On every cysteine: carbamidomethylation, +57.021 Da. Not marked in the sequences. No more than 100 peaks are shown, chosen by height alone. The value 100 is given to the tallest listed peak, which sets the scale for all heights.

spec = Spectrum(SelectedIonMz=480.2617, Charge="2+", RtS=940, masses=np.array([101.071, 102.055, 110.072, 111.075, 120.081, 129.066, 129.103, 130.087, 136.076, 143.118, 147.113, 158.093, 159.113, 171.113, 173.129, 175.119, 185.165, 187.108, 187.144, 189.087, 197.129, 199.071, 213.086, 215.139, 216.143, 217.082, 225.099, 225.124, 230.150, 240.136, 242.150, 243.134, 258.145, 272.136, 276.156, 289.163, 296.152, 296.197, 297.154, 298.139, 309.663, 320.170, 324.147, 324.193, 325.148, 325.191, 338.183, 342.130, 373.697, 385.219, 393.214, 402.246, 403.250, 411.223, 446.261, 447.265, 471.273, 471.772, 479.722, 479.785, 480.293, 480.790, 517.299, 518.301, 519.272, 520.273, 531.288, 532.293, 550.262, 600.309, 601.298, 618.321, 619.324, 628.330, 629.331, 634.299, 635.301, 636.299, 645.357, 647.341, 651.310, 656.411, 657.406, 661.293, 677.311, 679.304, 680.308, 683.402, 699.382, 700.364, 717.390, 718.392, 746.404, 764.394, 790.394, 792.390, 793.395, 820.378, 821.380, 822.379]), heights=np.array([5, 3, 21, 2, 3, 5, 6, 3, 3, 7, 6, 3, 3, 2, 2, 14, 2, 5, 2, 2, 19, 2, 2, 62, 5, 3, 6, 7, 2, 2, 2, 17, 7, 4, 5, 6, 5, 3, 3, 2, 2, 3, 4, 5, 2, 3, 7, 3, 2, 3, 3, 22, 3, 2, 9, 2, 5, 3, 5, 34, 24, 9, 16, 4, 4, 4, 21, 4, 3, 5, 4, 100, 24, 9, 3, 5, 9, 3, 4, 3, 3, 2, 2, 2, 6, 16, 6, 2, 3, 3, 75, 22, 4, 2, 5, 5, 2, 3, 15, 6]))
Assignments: y1+ +R (175.119), y2+ +N (289.163), y3+ +L (402.246), y4+ +E (531.288), y5+ +S (618.321), y5++ (309.663), y6+ +V (717.390), b2+ +EI (243.134), y1-NH3+ (158.093), y2-NH3+ (272.136), y3-NH3+ (385.219), y5-H2O+ (600.309), y5-NH3+ (601.298), y6-H2O+ (699.382), y6-NH3+ (700.364), b2-H2O+ (225.124), b3-H2O+ (324.193), b4-H2O+ (411.223), a1+ (102.055), a2+ (215.139), int VS-CO (159.113), int VS (187.108), int SE-CO (189.087), int SE-H2O (199.071), int SE (217.082), a2+ iso1 (216.143), y3+ iso1 (403.250), y4+ iso1 (532.293), y5+ iso1 (619.324), y6+ iso1 (718.392)
Top hit: EIVSELNR (confidence 99%)
PTMs: none
Theoretical neutral mass: 958.5084 Da
Error: +0.5 ppm
Matched intensity: 52%
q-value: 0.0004
Protein's organism: Vibrio cholerae
Precursor neutral mass: 958.509 Da
Order not shown by the fragments: E1-I2
Looks chimeric with: ISHPDELQAGLEK/3 at m/z 479.58, with y1+ (147.113), y2+ (276.156), b3+ (338.183), y4+ (446.261), y5+ (517.299), b5+ (550.262), y6+ (645.357), b6+ (679.304), b7+ (792.390)

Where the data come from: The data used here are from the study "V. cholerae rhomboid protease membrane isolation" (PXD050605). Sample origin: Vibrio cholerae O1 biovar El Tor str. N16961. Sample details: strain: N16961; material: membrane fraction; fraction: gel band 10. Proteins were subjected to digestion with trypsin. The experiment used Orbitrap Fusion Lumos as its mass spectrometer.